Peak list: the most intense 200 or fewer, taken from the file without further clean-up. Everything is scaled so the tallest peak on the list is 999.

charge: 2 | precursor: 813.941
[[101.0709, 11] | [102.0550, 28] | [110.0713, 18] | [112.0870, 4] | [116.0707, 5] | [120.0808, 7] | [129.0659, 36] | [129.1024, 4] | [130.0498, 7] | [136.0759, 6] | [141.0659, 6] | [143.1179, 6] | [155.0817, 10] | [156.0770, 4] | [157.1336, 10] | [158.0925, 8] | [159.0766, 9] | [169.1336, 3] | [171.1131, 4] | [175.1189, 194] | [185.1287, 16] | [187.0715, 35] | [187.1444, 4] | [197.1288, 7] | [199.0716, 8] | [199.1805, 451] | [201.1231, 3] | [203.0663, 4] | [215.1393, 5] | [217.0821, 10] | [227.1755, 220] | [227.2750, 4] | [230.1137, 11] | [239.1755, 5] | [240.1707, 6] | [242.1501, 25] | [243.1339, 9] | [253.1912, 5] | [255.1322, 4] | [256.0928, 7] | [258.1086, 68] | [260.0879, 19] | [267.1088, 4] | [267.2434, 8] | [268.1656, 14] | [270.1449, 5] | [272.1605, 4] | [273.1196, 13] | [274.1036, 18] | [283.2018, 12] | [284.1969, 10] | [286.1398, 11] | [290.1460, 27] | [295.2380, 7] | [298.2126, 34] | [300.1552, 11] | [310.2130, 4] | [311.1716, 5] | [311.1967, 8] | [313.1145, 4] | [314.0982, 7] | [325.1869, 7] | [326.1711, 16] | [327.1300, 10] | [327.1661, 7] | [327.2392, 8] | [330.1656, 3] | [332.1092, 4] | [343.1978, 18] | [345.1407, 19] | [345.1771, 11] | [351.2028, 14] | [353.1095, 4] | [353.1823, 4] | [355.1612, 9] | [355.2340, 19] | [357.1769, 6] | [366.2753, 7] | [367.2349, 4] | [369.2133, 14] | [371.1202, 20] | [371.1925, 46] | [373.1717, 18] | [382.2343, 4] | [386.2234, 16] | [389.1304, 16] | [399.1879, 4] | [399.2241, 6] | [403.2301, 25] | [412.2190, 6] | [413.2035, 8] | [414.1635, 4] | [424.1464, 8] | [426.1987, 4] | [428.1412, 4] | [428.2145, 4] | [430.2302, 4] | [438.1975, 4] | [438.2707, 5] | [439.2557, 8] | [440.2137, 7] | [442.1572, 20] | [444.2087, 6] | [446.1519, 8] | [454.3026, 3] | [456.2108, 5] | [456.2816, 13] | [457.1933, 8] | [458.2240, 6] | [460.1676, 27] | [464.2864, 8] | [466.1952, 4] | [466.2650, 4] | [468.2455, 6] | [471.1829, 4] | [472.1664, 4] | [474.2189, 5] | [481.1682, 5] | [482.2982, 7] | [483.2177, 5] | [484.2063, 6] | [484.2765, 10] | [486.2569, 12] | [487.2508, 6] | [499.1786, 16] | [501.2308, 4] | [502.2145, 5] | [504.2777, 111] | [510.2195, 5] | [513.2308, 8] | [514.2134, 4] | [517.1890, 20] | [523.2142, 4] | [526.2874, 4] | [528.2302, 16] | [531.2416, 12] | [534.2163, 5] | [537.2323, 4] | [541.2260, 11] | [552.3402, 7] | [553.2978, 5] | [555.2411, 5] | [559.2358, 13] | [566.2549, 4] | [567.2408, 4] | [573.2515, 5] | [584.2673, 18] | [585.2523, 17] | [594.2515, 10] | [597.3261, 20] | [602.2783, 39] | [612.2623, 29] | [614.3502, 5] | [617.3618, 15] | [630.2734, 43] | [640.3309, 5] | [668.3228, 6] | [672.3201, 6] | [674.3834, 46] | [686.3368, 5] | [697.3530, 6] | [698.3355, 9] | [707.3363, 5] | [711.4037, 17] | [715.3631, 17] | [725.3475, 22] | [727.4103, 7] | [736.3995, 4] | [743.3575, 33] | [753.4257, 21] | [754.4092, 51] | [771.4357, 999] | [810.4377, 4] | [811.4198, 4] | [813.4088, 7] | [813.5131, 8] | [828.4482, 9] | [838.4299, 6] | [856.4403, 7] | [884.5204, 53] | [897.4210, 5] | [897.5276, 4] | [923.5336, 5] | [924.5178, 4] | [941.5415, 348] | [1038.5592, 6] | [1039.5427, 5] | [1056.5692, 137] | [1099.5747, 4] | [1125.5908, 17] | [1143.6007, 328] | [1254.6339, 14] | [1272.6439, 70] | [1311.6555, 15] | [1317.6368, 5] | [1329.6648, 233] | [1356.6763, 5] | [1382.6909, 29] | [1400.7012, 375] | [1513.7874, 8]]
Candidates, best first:
1. LIAGESDGLPGITIDR, 99%
Chemical formula: C70H119N19O25 | Matched intensity: 82% | Cleavages seen: 15 of 15 | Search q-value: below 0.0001
Peaks accounted for:
ion	m/z
y7	771.4357
a2	199.1805
y14	1400.7012
y9	941.5415
y11	1143.6007
y13	1329.6648
b2	227.1755
y1	175.1189
y10	1056.5692
y4	504.2777
y12	1272.6439
int AGE	258.1086
y8	884.5204
y7-NH3	754.4092
int IAGE	371.1925
y6	674.3834
int AG	129.0659
int GE	187.0715
b3	298.2126
b8	743.3575
y14-H2O	1382.6909
imm E	102.0550
y2	290.1460
y3	403.2301
int IAG	242.1501
b8-H2O	725.3475
y7-H2O	753.4257
int PGITID	597.3261
int AGES	345.1407
b4	355.2340
int SDG	260.0879
int GES	274.1036
int SDGL	373.1717
y11-H2O	1125.5908
a8	715.3631
int GESD	389.1304
int IA	185.1287
y13-H2O	1311.6555
y5	617.3618
y12-H2O	1254.6339
int PGIT	369.2133
int GLP	268.1656
a5	456.2816
y2-NH3	273.1196
int DGL	286.1398
int AG-CO	101.0709
int PG	155.0817
int ES	217.0821
b5	484.2765
int IA-CO	157.1336
a9	828.4482
int GE-CO	159.0766
a4	327.2392
y15	1513.7874
int ES-H2O	199.0716
y1-NH3	158.0925
b9	856.4403
int IT-H2O	197.1288
int GES-H2O	256.0928
int ESD-H2O	314.0982
int PGITI	482.2982
int GLPG	325.1869
b9-H2O	838.4299
y10-H2O	1038.5592
y4-NH3	487.2508
int GL-CO	143.1179
b7-H2O	668.3228
int IT	215.1393
y9-H2O	923.5336
b6-H2O	553.2978
b7	686.3368
y10-NH3	1039.5427
imm R-NH3	112.0870
int ESD	332.1092
int IT-CO	187.1444
int GL	171.1131
b5-H2O	466.2650
y9-NH3	924.5178
int SD	203.0663
int GIT	272.1605
int TID	330.1656

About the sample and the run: Protease used: trypsin. Peptides were fragmented with HCD.